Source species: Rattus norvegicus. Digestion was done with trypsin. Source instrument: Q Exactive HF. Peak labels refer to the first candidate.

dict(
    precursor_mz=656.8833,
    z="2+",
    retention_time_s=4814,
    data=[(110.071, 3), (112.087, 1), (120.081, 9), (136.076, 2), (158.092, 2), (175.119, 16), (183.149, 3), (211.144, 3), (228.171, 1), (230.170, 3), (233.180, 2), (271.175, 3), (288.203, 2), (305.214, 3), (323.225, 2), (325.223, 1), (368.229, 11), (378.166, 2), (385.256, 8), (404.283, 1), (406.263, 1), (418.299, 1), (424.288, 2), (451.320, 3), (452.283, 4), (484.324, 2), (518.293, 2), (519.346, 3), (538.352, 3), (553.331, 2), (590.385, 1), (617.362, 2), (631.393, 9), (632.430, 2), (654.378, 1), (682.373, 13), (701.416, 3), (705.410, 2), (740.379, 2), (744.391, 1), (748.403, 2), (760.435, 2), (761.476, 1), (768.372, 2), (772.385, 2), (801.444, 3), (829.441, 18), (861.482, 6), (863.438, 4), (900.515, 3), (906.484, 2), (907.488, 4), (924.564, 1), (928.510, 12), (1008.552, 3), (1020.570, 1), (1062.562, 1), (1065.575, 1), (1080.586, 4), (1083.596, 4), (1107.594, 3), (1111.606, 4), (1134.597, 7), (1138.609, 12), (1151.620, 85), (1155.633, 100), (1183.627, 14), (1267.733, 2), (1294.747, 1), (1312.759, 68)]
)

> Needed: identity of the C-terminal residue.
Arginine [R].

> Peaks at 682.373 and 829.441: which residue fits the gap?
Peak-to-peak difference 147.068; matches phenylalanine (F), residue mass 147.068.

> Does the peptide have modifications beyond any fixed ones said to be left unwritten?
Yep: a TMTpro tag on the N-terminus.

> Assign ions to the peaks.
175.119 -> y1+ +R, 288.203 -> y2+ +L, 385.256 -> y3+ +P, 484.324 -> y4+ +V, 631.393 -> y5+ +F, 760.435 -> y6+ +E, 861.482 -> y7+ +T, 452.283 -> b1+ +[TMTpro]-F, 553.331 -> b2+ +T, 682.373 -> b3+ +E, 829.441 -> b4+ +F, 928.510 -> b5+ +V, 158.092 -> y1-NH3+, 271.175 -> y2-NH3+, 368.229 -> y3-NH3+, 424.288 -> a1+, 654.378 -> a3+, 801.444 -> a4+, 900.515 -> a5+, 1312.759 -> p+, 378.166 -> int TEF, 112.087 -> imm. R-NH3, 120.081 -> imm. F, 305.214 -> tag ion

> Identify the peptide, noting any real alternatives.
[TMTpro]-FTEFVPLR (confident, 99%)

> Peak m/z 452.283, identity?
The signal at m/z 452.283 is annotated b1+: the first residue (F), charge 1+.

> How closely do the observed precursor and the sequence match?
By calculation the m/z is 656.8829, which means an error of +0.7 ppm.